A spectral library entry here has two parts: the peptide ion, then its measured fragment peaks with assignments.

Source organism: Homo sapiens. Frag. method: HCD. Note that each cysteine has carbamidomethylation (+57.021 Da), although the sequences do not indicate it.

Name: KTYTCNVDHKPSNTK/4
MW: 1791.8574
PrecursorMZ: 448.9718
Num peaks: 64
129.103 78 y_1-H2O+
130.086 14 y_1-NH3+
133.043 25 imm C(cam)
136.076 64 imm Y
147.113 21 y_1+
159.113 5
167.055 9
167.118 5
183.113 5
186.124 9
192.102 11
219.114 4
225.098 9 int. DH-CO
230.151 5 b_2+
234.145 23
235.119 4
237.123 100 int. TY-CO
248.160 9 y_2+
253.093 35 int. DH
262.086 5 int. TC
265.118 15 int. TY
266.162 18 int. HK
303.919 6
320.982 4
321.929 11
337.696 4 y_6++
360.031 5
361.027 35
362.202 4 y_3+
363.024 63
381.189 11 int. DHK
393.215 5 b_3+
400.185 4 int. PSNT
406.225 36 y_7++
433.087 12
454.734 11 y_8-H2O++
463.737 20 y_8++
467.834 24
468.216 10
476.250 14 b_4-H2O+
494.259 14 b_4+
500.569 4
502.231 5
504.262 9 y_9-H2O++
511.282 11
513.268 5 y_9++
513.763 4
518.263 9
528.279 15 y_5-H2O+
546.290 83 y_5+
561.781 5 y_10-NH3++
570.293 28 y_10++
577.274 4
594.305 4
634.344 6
641.794 10 y_11-NH3++
650.311 6 y_11++
654.292 4 b_5+
674.384 40 y_6+
683.817 4
692.319 13 y_12-NH3++
700.834 14 y_12++
768.337 4 b_6+
811.439 11 y_7+
Chance of being right: 0.99

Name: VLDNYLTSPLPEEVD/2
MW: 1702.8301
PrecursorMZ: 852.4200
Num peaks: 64
134.045 9 y_1+
183.113 5
185.165 4 a_2+
199.108 12 int. PE-CO
201.124 3 int. LD-CO
213.161 3 b_2+
227.103 39 int. PE
229.119 4 int. LD
233.114 18 y_2+
259.093 3 int. EE
278.115 4 int. NY
328.151 5
343.163 3 int. LDN
344.145 5 y_3-H2O+
356.146 77 int. PEE
362.157 4 y_3+
374.163 3
391.198 5 int. NYL
393.141 5 int. DNY
427.220 12
455.215 43 int. PEEV
461.204 3
473.233 3
489.200 5
506.224 6 int. LDNY
560.272 6
566.284 9 int. PLPEE
570.242 6 y_5-H2O+
588.254 100 y_5+
605.294 11 b_5+
625.315 3
653.314 10
665.352 7 int. PLPEEV
671.305 5
673.360 4
674.312 5
688.330 5
701.349 10
718.380 6 b_6+
734.375 3
736.356 3
752.382 7
754.364 6
784.387 8
798.391 24 y_7+
801.416 5 b_7-H2O+
802.403 8 b_7-NH3+
819.433 4 b_7+
867.443 4
870.440 3
871.429 7
885.422 25 y_8+
888.446 5 b_8-H2O+
889.439 7 b_8-NH3+
906.456 4 b_8+
985.504 3 b_9-H2O+
986.474 7 y_9+
1080.567 4
1081.566 5
1098.586 10 b_10-H2O+
1099.573 13
1116.599 16 b_10+
1471.754 3 b_13+
1472.733 3
Chance of being right: 0.90

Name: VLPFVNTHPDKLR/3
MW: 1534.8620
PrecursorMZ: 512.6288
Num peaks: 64
110.072 22 imm H
110.314 2
118.086 2
120.081 12 imm F
129.103 6
129.149 2
130.087 2
136.076 5
147.114 2
166.823 3
174.334 2
175.120 17 y_1+
185.165 100 a_2+
198.328 2
201.126 2
206.027 2
213.161 32 b_2+
217.134 48 int. PF-CO
219.150 5 int. FV-CO
222.124 2
235.513 2
237.476 2
239.115 2 int. TH
245.129 45 int. PF
247.144 2 int. FV
281.089 7
285.733 2
288.204 4 y_2+
300.350 2
327.592 2
344.198 10 int. PFV
345.932 2
350.184 4
394.175 2
401.424 2
416.299 17 y_3+
452.227 5 int. VNTH
458.241 5 int. PFVN
506.281 2
514.295 2
521.249 2
531.325 4 y_4+
541.280 4
559.291 5 int. PFVNT
611.352 3 y_5-NH3+
613.843 2 y_10++
628.380 64 y_5+
631.358 8
664.305 2
668.356 7
696.349 11 int. PFVNTH
765.440 16 y_6+
798.456 2
866.486 11 y_7+
934.687 2
959.324 2
963.507 4 y_8-NH3+
980.532 21 y_8+
1079.600 9 y_9+
1169.916 2
1234.263 2
1271.023 2
1278.980 2
1351.401 2
Chance of being right: 0.99